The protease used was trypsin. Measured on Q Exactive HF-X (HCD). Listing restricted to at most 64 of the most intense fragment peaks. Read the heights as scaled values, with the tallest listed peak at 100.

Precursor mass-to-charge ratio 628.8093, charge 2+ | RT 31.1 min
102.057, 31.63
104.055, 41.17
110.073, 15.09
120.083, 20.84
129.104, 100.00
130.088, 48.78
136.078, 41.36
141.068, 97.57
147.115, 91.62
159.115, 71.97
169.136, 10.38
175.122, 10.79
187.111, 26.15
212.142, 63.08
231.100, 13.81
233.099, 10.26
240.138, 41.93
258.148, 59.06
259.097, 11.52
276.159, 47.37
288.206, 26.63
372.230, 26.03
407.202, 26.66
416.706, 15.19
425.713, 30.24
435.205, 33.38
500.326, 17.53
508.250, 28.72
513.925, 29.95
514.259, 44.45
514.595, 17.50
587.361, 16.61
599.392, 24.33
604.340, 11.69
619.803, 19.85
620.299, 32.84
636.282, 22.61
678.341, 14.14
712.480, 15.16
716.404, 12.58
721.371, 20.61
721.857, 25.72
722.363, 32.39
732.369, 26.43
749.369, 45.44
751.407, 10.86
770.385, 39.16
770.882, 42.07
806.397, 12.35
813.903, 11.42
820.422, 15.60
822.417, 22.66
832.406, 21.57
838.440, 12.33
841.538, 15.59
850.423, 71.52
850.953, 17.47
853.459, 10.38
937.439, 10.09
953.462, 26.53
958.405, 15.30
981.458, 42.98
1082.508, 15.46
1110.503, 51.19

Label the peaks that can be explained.
y1 +K: 147.115
y2 +E: 276.159
y3 +M: 407.202
y4 +T: 508.250
y8: 822.417
y9 +D: 937.439
b3 +RYD: 435.205
b6 +GSG: 636.282
b7 +I: 749.369
b8 +T: 850.423
b8^2: 425.713
b9 +M: 981.458
b10 +E: 1110.503
y1-H2O: 129.104
y1-NH3: 130.088
y2-H2O: 258.148
b8-H2O: 832.406
b8-H2O^2: 416.706
a7: 721.371
a9: 953.462
a10: 1082.508
precursor-H2O^2: 619.803
precursor-NH3^2: 620.299
immonium E: 102.057
immonium M: 104.055
immonium Y: 136.078

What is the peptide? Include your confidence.
RYDGSGITMEK
Reliability: 99%
Could also be: nothing close

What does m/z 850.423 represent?
The signal at m/z 850.423 corresponds to b8, namely the first 8 residues (RYDGSGIT), charge 1+.

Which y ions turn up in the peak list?
y1, y2, y3, y4, y8 and y9.

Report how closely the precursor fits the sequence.
Using the theoretical m/z of 628.8006, one obtains an error of +13.8 ppm.

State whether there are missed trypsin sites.
The enzyme failed to cut after R1, giving a count of 1.